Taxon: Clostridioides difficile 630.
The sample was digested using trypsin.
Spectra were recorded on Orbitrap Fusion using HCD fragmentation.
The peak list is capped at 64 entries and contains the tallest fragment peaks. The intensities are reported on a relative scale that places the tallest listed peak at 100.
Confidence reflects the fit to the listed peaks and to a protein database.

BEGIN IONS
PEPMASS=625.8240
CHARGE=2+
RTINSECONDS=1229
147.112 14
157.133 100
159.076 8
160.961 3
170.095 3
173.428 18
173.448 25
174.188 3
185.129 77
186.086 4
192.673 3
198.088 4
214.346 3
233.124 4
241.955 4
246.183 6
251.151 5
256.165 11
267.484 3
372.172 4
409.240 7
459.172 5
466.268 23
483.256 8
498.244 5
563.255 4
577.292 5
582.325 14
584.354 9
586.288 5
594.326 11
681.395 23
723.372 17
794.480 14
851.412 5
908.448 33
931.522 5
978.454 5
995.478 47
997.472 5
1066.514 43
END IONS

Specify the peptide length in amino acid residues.
Length: 12 residues.

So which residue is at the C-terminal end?
Lysine [K].

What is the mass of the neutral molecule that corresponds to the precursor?
Neutral mass: 1249.633 Da; formula: (m/z − 1.00728) × 2.

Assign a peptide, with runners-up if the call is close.
ALASGQEQGYVK
ID confidence: 0.99
Alternatives: none close

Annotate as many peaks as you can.
147.112: y1
157.133: a2
159.076: AS internal
185.129: b2
186.086: GQ internal
246.183: y2
256.165: b3
409.240: y3
466.268: y4
498.244: y9^2
577.292: y5-17
594.326: y5
723.372: y6
851.412: y7
908.448: y8
978.454: y9-17
995.478: y9
1066.514: y10